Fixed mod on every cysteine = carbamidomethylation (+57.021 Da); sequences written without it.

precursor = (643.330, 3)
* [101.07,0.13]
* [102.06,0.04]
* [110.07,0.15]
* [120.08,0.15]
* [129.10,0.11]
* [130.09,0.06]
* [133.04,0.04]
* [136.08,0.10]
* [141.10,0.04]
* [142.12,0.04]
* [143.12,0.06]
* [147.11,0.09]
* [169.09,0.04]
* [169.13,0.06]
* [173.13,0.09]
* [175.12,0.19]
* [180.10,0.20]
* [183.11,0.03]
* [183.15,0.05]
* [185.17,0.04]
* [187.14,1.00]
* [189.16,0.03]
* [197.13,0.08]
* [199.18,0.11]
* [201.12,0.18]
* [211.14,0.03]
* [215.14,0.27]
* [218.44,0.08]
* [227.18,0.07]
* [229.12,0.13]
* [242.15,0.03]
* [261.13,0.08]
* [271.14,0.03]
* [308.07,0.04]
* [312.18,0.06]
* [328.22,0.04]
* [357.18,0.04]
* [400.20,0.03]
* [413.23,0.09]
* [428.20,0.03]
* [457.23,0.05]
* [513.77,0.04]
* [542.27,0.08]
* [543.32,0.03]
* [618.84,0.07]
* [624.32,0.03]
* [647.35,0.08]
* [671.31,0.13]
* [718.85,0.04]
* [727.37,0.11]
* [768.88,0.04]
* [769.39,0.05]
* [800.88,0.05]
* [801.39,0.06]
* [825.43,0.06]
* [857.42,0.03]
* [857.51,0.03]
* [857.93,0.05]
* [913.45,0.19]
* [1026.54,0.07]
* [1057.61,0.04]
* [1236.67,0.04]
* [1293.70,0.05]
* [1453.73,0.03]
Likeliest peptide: TILM[Oxidation]CGPLIK[GG]EETHR (prob. 0.99)
Modifications: oxidation on M4 and a diglycine remnant of ubiquitin on K10 | Chemical formula: C81H138N24O26S2 | Calculated mass: 1926.9656 Da | Matched intensity: 66% | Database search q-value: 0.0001 | Species: Homo sapiens | Observed mass: 1926.968 Da
Ions assigned:
187.14	a2
215.14	b2
175.12	y1
913.45	y6
110.07	immonium H
671.31	y5
199.18	internal-IL-28
727.37	y11^2
413.23	y3
647.35	y10^2
261.13	internal-LM[Oxidation]
197.13	b2-18
542.27	y4
1026.54	y7
618.84	y9^2
227.18	internal-IL
312.18	y2
801.39	y12^2 13C
825.43	y13-64^2
769.39	y12-64^2 13C
1293.70	y10
183.15	internal-PL-28
457.23	y6^2
857.93	y13^2 13C
800.88	y12^2
1236.67	y9
768.88	y12-64^2
513.77	y7^2
328.22	b3
718.85	y11-17^2
102.06	immonium E
133.04	immonium C(cam)
308.07	internal-M[Oxidation]C
857.42	y13^2
428.20	internal-CGPL
211.14	internal-PL
1453.73	y11

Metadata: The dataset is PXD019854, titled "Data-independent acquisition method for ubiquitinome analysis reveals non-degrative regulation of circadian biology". The sample is from Homo sapiens. The proteins underwent trypsin digestion. The mass spectrometer used was Q Exactive, with HCD as the fragmentation method.